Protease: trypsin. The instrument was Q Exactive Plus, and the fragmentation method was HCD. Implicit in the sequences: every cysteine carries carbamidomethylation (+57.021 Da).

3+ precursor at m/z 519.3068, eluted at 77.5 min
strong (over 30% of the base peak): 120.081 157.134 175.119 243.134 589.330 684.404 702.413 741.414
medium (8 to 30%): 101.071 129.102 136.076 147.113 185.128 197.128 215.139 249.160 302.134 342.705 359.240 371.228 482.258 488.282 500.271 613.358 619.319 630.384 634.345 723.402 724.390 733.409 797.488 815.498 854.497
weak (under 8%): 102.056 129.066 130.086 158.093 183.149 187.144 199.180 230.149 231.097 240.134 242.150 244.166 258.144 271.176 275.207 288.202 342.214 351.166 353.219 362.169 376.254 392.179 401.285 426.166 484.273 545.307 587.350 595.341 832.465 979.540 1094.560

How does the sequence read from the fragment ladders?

The uncharged mass of the precursor at m/z 519.3068 (3+) is 1554.899 Da.

From a start of water plus a proton (19.018), the y ions read from the C-terminal end:
y1 175.119: +156.101 = R
y2 288.202: +113.083 = L/I
y3 359.240: +71.038 = A
y4 488.282: +129.042 = E
y5 589.330: +101.048 = T
y6 702.413: +113.083 = L/I
y7 815.498: +113.085 = L/I
Last y -> MH+ (whole peptide): 740.41 = a gap of unknown composition

b series, reading in from the N-terminus, initial value a proton (1.007):
b2 258.144: +257.137 = tentatively E + K, or R + T, order unknown
b3 371.228: +113.084 = L/I
b4 500.271: +129.043 = E
b5 613.358: +113.087 = L/I
b6 741.414: +128.056 = Q
b7 854.497: +113.083 = L/I

These singly charged ions give only part of the sequence: <257.137>LELQLLTEALR. L is written for L/I.

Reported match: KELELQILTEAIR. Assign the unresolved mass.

257.137: KE, 257.138 by calculation
Peptide mass: 1554.898 Da (calculated).

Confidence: 99%
Peaks accounted for:
mz,ion
101.071,immonium Q
102.056,immonium E
157.134,int. AI-CO
158.093,y1-NH3
175.119,y1
185.128,int. AI
187.144,int. LT-CO
197.128,int. LT-H2O
215.139,int. LT
230.149,a2
231.097,int. TE
240.134,b2-H2O
242.150,int. LQ
243.134,int. EL
258.144,b2
271.176,y2-NH3
288.202,y2
302.134,int. TEA
342.214,y3-NH3
342.705,y6-H2O(2+)
353.219,b3-H2O
359.240,y3
371.228,b3
482.258,b4-H2O
484.273,int. LELQ
488.282,y4
500.271,b4
589.330,y5
595.341,b5-H2O
613.358,b5
684.404,y6-H2O
702.413,y6
723.402,b6-H2O
724.390,b6-NH3
741.414,b6
797.488,y7-H2O
815.498,y7
854.497,b7